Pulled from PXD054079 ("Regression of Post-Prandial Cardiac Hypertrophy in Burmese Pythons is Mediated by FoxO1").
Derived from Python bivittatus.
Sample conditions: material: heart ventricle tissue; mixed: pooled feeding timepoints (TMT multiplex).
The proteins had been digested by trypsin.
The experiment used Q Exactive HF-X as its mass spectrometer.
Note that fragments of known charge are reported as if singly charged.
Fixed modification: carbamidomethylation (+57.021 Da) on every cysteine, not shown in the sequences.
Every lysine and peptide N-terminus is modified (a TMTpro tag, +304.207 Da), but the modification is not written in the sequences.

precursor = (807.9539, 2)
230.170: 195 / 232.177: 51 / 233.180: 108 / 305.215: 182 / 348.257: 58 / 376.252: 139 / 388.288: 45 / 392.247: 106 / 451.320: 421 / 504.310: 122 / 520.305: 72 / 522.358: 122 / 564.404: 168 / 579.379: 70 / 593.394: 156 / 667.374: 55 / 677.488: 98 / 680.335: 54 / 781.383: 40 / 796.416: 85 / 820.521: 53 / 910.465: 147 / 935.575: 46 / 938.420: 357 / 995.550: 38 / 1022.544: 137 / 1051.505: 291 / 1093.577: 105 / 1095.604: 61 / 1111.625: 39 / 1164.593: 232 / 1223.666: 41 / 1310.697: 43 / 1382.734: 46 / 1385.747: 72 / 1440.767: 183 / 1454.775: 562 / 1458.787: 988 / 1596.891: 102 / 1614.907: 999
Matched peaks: 451.32 -> y1 | 564.40 -> y2 | 677.49 -> y3 | 935.58 -> y5 | 1095.60 -> y6 | 1223.67 -> y7 | 392.25 -> b1 | 520.31 -> b2 | 680.34 -> b3 | 938.42 -> b5 | 1051.51 -> b6 | 1164.59 -> b7 | 1614.91 -> precursor | 305.22 -> cleaved tag
Best match: SQCEEILK
Conf.: 99%
Chemical formula: C57[13C]14H121N13[15N]4O22S
Theoretical neutral mass: 1613.8944 Da
Backbone bonds with an ion: 6 of 7
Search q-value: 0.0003
Protein: 3'(2'),5'-bisphosphate nucleotidase 1 (BPNT1, A0A9F3QTQ8)
Taxon: Python bivittatus
Measured neutral mass: 1613.893 Da
Residues whose order the peaks leave open: none